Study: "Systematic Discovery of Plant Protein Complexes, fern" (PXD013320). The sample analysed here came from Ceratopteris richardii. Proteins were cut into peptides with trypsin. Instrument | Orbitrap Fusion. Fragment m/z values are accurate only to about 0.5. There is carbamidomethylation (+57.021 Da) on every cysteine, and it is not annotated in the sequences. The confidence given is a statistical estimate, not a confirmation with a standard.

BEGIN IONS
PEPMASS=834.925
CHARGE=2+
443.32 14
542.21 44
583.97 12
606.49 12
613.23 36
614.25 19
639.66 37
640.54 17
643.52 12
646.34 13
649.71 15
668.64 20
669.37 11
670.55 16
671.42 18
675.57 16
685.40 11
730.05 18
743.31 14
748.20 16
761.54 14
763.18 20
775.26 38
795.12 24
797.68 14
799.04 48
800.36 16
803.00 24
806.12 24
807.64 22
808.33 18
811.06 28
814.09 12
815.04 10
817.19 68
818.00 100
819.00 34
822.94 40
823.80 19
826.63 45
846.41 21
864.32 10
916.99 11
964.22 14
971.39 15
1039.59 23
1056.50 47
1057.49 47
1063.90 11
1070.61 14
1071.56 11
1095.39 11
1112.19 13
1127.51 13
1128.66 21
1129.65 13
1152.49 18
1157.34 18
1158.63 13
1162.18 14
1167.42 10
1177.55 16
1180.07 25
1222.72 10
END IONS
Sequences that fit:
#1 (ac)-AEAEVAPLATGQNEVK	0.90
Modified residues: acetylation on the N-terminus
Chemical formula: C71H117N19O27
Intensity explained: 16%
Bonds covered: 4 of 15
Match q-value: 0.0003
Observed mass: 1667.835 Da
Order taken from the database: A1-V5, P7-L8, T10-K16
Ion assignments: b_5 = 542.21, b_6 = 613.23, b_6 13C = 614.25, y_7 = 775.26, y_8 = 846.41, y_10 = 1056.50, y_11 = 1127.51